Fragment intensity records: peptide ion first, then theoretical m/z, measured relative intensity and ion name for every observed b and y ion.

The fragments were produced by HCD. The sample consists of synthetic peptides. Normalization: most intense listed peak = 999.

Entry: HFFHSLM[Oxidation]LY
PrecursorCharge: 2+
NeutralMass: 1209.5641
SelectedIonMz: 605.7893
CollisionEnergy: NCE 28
peaks:
  458.7104: 999  # b(7) 2+
  515.2524: 210  # b(8) 2+
  385.1927: 140  # b(6) 2+
  916.4134: 110  # b(7)
  295.1652: 90  # y(2)
  285.1346: 70  # b(2)
  769.3780: 70  # b(6)
  182.0812: 50  # y(1)
  328.6506: 50  # b(5) 2+
  442.2006: 40  # y(3)
  569.2619: 40  # b(4)
  432.2030: 30  # b(3)
  656.2939: 30  # b(5)
  779.3756: 30  # y(6)
  926.4440: 30  # y(7)
  1073.5125: 30  # y(8)
  1029.4974: 20  # b(8)

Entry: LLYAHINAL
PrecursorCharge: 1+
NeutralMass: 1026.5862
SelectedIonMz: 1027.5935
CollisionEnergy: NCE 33
peaks:
  598.3348: 999  # b(5)
  711.4188: 529  # b(6)
  567.3250: 300  # y(5)
  825.4617: 240  # b(7)
  896.4988: 200  # b(8)
  390.2387: 160  # b(3)
  461.2758: 120  # b(4)
  227.1754: 100  # b(2)
  638.3621: 90  # y(6)
  801.4254: 80  # y(7)
  914.5094: 30  # y(8)
  430.2660: 20  # y(4)
  317.1819: 10  # y(3)

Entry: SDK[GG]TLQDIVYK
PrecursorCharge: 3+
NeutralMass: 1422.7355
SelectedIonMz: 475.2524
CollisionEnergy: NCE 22
peaks:
  637.3555: 999  # y(5)
  765.4141: 889  # y(6)
  409.2445: 380  # y(3)
  546.2518: 340  # b(4)
  659.3359: 300  # b(5)
  611.3455: 270  # y(9) 2+
  310.1761: 220  # y(2)
  383.2107: 210  # y(6) 2+
  394.2009: 200  # b(6) 2+
  147.1128: 180  # y(1)
  522.3286: 180  # y(4)
  330.1716: 160  # b(5) 2+
  902.4214: 140  # b(7)
  203.0663: 130  # b(2)
  451.7143: 110  # b(7) 2+
  445.2041: 90  # b(3)
  261.6679: 50  # y(4) 2+
  439.7527: 50  # y(7) 2+
  668.8590: 50  # y(10) 2+
  787.3945: 50  # b(6)
  878.4982: 50  # y(7)
  273.6295: 40  # b(4) 2+
  508.2564: 40  # b(8) 2+

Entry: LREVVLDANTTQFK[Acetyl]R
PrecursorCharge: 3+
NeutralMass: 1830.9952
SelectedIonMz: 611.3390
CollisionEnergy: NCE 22
peaks:
  620.3515: 999  # y(4)
  721.3992: 889  # y(5)
  556.3090: 649  # b(10) 2+
  492.2929: 629  # y(3)
  896.5200: 569  # b(8)
  822.4468: 380  # y(6)
  825.4828: 360  # b(7)
  597.3719: 270  # b(5)
  1010.5629: 270  # b(9)
  505.7851: 220  # b(9) 2+
  710.4559: 220  # b(6)
  345.2245: 210  # y(2)
  361.2032: 190  # y(5) 2+
  936.4897: 170  # y(7)
  411.7271: 160  # y(6) 2+
  1111.6106: 150  # b(10)
  448.7636: 140  # b(8) 2+
  468.7485: 130  # y(7) 2+
  310.6794: 120  # y(4) 2+
  606.8328: 120  # b(11) 2+
  175.1190: 110  # y(1)
  413.2451: 60  # b(7) 2+
  829.4490: 50  # b(14) 2+
  355.7316: 40  # b(6) 2+
  498.3035: 40  # b(4)

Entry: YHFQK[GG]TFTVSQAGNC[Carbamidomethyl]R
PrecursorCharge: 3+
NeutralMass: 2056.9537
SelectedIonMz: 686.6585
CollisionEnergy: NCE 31
peaks:
  792.3417: 999  # y(7)
  577.2511: 579  # y(5)
  506.2140: 400  # y(4)
  301.1295: 390  # b(2)
  705.3097: 310  # y(6)
  891.4101: 280  # y(8)
  992.4578: 240  # y(9)
  448.1979: 110  # b(3)
  576.2565: 110  # b(4)
  584.2827: 80  # b(8) 2+
  449.1925: 70  # y(3)
  919.4421: 70  # b(6)
  1139.5262: 70  # y(10)
  818.3944: 60  # b(5)
  1066.5105: 50  # b(7)
  1167.5582: 50  # b(8)
  633.8170: 40  # b(9) 2+
  677.3329: 40  # b(10) 2+
  175.1190: 30  # y(1)
  460.2247: 30  # b(6) 2+
  533.7589: 30  # b(7) 2+
  879.4230: 30  # y(14) 2+
  1240.5739: 30  # y(11)
  335.1496: 20  # y(2)
  396.6745: 20  # y(7) 2+
  741.8596: 20  # y(12) 2+
  1266.6266: 20  # b(9)

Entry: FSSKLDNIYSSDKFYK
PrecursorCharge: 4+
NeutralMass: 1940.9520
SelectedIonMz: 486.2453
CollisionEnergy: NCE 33
peaks:
  874.4305: 999  # y(7)
  519.2505: 549  # y(8) 2+
  1037.4939: 519  # y(8)
  147.1128: 370  # y(1)
  437.7189: 370  # y(7) 2+
  457.2445: 340  # y(3)
  787.3985: 340  # y(6)
  585.3395: 280  # y(4)
  598.9684: 250  # y(15) 3+
  310.1761: 230  # y(2)
  792.3887: 220  # b(7)
  235.1077: 180  # b(2)
  700.3665: 170  # y(5)
  394.2029: 160  # y(6) 2+
  746.8696: 160  # y(12) 2+
  569.9578: 140  # y(14) 3+
  690.3275: 90  # y(11) 2+
  540.9471: 80  # y(13) 3+
  293.1734: 70  # y(4) 2+
  678.3457: 70  # b(6)
  575.7926: 60  # y(9) 2+
  810.9171: 60  # y(13) 2+
  632.8140: 50  # y(10) 2+
  905.4727: 50  # b(8)
  339.6765: 40  # b(6) 2+
  450.2347: 40  # b(4)
  350.6869: 30  # y(5) 2+
  743.3646: 30  # b(13) 2+
  396.6980: 20  # b(7) 2+
  453.2400: 20  # b(8) 2+
  534.7717: 20  # b(9) 2+
  854.4330: 20  # y(14) 2+
  1150.5779: 20  # y(9)

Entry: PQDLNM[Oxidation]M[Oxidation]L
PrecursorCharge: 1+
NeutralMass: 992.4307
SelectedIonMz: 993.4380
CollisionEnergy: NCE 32
peaks:
  341.1456: 999  # b(3)
  454.2296: 569  # b(4)
  226.1186: 320  # b(2)
  426.1727: 300  # y(3)
  568.2725: 300  # b(5)
  540.2156: 250  # y(4)
  715.3079: 200  # b(6)
  279.1373: 180  # y(2)
  653.2997: 90  # y(5)

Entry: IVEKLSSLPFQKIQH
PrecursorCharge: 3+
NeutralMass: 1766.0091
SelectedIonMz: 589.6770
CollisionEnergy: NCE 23
peaks:
  449.2507: 999  # y(7) 2+
  777.9355: 458  # y(13) 2+
  156.0768: 291  # y(1)
  870.5295: 291  # b(8)
  213.1598: 208  # b(2)
  806.4771: 208  # b(14) 2+
  897.4941: 208  # y(7)
  649.3668: 166  # y(11) 2+
  592.8248: 125  # y(10) 2+
  713.4142: 125  # y(12) 2+
  525.3143: 83  # y(4)
  653.3729: 83  # y(5)
  742.4478: 83  # b(13) 2+
  757.4454: 83  # b(7)
  800.4413: 83  # y(6)
  827.4698: 83  # y(14) 2+
  342.2024: 42  # b(3)
  397.2194: 42  # y(3)
  505.7927: 42  # y(8) 2+

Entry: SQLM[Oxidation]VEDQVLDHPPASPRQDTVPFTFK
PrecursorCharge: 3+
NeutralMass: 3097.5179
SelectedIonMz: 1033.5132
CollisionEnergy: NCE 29
peaks:
  844.4437: 999  # y(15) 2+
  216.0979: 512  # b(2)
  639.3501: 414  # y(5)
  912.9732: 390  # y(16) 2+
  329.1819: 317  # b(3)
  1262.6270: 268  # y(22) 2+
  1027.0287: 219  # y(18) 2+
  294.1812: 195  # y(2)
  476.2173: 195  # b(4)
  1411.6522: 171  # b(12)
  1687.8802: 171  # y(15)
  795.9174: 146  # y(14) 2+
  1076.5629: 146  # y(19) 2+
  1198.1057: 146  # y(21) 2+
  1312.1611: 146  # y(23) 2+
  395.2289: 122  # y(3)
  970.4867: 122  # y(17) 2+
  1385.6788: 122  # y(24) 2+
  147.1128: 97  # y(1)
  575.2858: 97  # b(5)
  954.4931: 97  # y(8)
  1140.5922: 97  # y(20) 2+
  1230.5948: 97  # b(22) 2+
  1442.2209: 73  # y(25) 2+
  711.8724: 49  # y(12) 2+
  819.3553: 49  # b(7)
  839.4662: 49  # y(7)
  1130.5367: 49  # b(20) 2+
  1274.5933: 49  # b(11)
  1590.8275: 49  # y(14)
  1046.4823: 24  # b(9)

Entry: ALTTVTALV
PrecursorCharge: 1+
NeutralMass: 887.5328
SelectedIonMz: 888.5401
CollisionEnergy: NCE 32
peaks:
  185.1284: 999  # b(2)
  286.1761: 976  # b(3)
  658.3770: 409  # b(7)
  486.2922: 386  # b(5)
  587.3399: 386  # b(6)
  231.1703: 363  # y(2)
  387.2238: 363  # b(4)
  771.4611: 68  # b(8)
  302.2074: 23  # y(3)

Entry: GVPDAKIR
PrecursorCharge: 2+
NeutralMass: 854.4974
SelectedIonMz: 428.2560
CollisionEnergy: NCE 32
peaks:
  350.2110: 999  # y(6) 2+
  699.4148: 539  # y(6)
  602.3621: 430  # y(5)
  487.3351: 400  # y(4)
  157.0972: 60  # b(2)
  175.1190: 60  # y(1)
  341.2001: 60  # b(7) 2+
  416.2980: 50  # y(3)
  288.2030: 40  # y(2)
  301.6847: 40  # y(5) 2+
  244.1712: 30  # y(4) 2+